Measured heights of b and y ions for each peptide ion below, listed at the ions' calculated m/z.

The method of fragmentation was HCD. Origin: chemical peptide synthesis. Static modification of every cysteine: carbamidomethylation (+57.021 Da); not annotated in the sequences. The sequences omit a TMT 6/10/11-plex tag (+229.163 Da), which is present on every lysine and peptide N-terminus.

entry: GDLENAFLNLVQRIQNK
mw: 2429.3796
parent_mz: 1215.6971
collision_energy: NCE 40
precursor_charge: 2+
peak_mz: [1601.969, 1454.901, 1341.816, 1203.621, 1114.689, 1089.578, 1015.621, 976.494, 829.425, 758.388, 731.461, 644.345, 618.377, 515.303, 490.319, 402.219, 376.276, 287.192]
RelativeIntensity: [10, 12, 16, 24, 9, 15, 12, 38, 50, 48, 8, 38, 19, 19, 14, 100, 33, 12]
annotation: ["y11", "y10", "y9", "b9", "y7", "b8", "y6", "b7", "b6", "b5", "y4", "b4", "y3", "b3", "y2", "b2", "y1", "b1"]

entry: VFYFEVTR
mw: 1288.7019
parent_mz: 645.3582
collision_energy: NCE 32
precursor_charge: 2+
peak_mz: [1115.597, 1014.550, 961.478, 915.481, 814.409, 786.439, 651.346, 639.370, 504.278, 476.307, 375.235, 329.239, 276.167, 175.119]
RelativeIntensity: [21, 37, 89, 100, 24, 33, 12, 45, 4, 22, 32, 43, 9, 52]
annotation: ["b7", "b6", "y7", "b5", "y6", "b4", "y5", "b3", "y4", "b2", "y3", "b1", "y2", "y1"]

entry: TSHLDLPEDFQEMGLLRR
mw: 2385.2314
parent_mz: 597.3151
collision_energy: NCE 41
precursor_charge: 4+
peak_mz: [1149.620, 916.472, 896.504, 874.493, 859.930, 802.417, 783.420, 745.875, 745.450, 697.348, 668.393, 632.827, 619.317, 614.410, 575.313, 555.309, 501.779, 497.586, 497.282, 448.756, 444.304, 437.750, 418.250, 392.214, 373.229, 334.700, 331.220, 278.158, 249.155, 175.119]
RelativeIntensity: [3, 3, 6, 3, 4, 11, 23, 38, 6, 15, 2, 16, 5, 2, 39, 51, 4, 1, 1, 4, 2, 2, 41, 100, 9, 8, 15, 34, 2, 33]
annotation: ["y9", "y15++", "b6", "y7", "y14++", "y13++", "b5", "y12++", "y6", "y11++", "b4", "y10++", "b9++", "y5", "y9++", "b3", "y8++", "y12+++", "b7++", "b6++", "y3", "y7++", "b2", "b5++", "y6++", "b4++", "y2", "b3++", "y6+++", "y1"]

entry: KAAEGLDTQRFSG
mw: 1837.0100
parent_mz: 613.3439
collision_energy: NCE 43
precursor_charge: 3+
peak_mz: [1251.596, 1180.559, 1143.677, 1109.522, 980.480, 923.458, 915.566, 858.545, 810.374, 729.502, 695.347, 686.895, 658.465, 622.866, 594.299, 587.428, 572.342, 514.829, 466.241, 458.287, 429.776, 365.255, 329.736, 310.140, 294.218, 163.071]
RelativeIntensity: [8, 5, 5, 7, 17, 4, 5, 4, 11, 3, 71, 8, 4, 14, 8, 9, 100, 23, 8, 50, 33, 20, 22, 4, 25, 12]
annotation: ["y12", "y11", "b7", "y10", "y9", "y8", "b5", "b4", "y7", "b3", "y6", "b9++", "b2", "b8++", "y5", "b1", "b7++", "b6++", "y4", "b5++", "b4++", "b3++", "b2++", "y3", "b1++", "y2"]

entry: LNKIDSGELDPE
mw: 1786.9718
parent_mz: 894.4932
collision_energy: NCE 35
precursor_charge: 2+
peak_mz: [1543.873, 1315.762, 1129.698, 1042.666, 927.639, 814.555, 772.440, 714.927, 658.385, 593.863, 565.353, 457.297, 360.140, 343.254, 245.113, 148.060]
RelativeIntensity: [3, 4, 1, 6, 2, 3, 100, 12, 34, 5, 4, 3, 7, 5, 46, 2]
annotation: ["b10", "b8", "b6", "b5", "b4", "b3", "b10++", "b9++", "b8++", "b7++", "b6++", "b2", "y3", "b1", "y2", "y1"]